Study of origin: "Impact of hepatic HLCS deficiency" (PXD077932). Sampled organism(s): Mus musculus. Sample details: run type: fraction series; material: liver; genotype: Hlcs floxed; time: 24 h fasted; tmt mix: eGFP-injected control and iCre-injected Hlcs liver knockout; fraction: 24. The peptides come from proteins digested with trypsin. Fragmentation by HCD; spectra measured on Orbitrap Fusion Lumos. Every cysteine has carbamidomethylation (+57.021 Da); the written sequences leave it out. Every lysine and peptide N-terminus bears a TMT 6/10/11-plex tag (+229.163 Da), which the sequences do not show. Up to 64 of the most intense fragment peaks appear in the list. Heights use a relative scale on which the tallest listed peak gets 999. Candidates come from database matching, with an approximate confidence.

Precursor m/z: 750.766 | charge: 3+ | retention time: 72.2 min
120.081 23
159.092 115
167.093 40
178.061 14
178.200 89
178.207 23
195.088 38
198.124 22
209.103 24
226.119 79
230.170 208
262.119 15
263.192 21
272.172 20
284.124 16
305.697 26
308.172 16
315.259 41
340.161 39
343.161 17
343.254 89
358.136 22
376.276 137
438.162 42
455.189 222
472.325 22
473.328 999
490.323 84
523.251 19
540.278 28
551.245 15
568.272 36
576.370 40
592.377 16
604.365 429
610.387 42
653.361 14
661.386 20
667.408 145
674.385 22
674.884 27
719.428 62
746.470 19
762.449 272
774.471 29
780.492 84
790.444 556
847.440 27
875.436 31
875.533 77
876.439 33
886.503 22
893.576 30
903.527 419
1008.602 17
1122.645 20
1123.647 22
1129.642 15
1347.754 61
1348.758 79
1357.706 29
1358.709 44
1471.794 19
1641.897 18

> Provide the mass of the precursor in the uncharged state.
2249.276 Da. Working: subtract the proton mass 1.00728 from the m/z, then multiply by 3.

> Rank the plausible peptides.
- LFNWIPQNDLLGHPK [0.99]

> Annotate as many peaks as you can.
{"376.276": "y1", "473.328": "y2", "610.387": "y3", "305.697": "y3++", "667.408": "y4", "780.492": "y5", "893.576": "y6", "1008.602": "y7", "1122.645": "y8", "1347.754": "y10", "674.385": "y10++", "343.254": "b1", "490.323": "b2", "604.365": "b3", "790.444": "b4", "903.527": "b5", "1357.706": "b9", "592.377": "y3-H2O", "886.503": "b5-NH3", "315.259": "a1", "576.370": "a3", "762.449": "a4", "875.533": "a5", "167.093": "int(GH-CO)", "195.088": "int(GH)", "198.124": "int(PQ-CO)", "226.119": "int(PQ)", "262.119": "int(FN)", "308.172": "int(LGH)", "340.161": "int(PQN)", "343.161": "int(NDL)", "358.136": "int(QND)", "455.189": "int(PQND)", "568.272": "int(PQNDL)", "120.081": "immonium F", "159.092": "immonium W", "230.170": "whole tag", "674.884": "y10++ iso1", "1123.647": "y8 iso1", "1348.758": "y10 iso1", "1358.709": "b9 iso1"}

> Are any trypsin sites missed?
No, none.

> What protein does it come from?
UDP-glucuronosyltransferase 2A3 (Ugt2a3, Q8BWQ1), residues 353 to 367.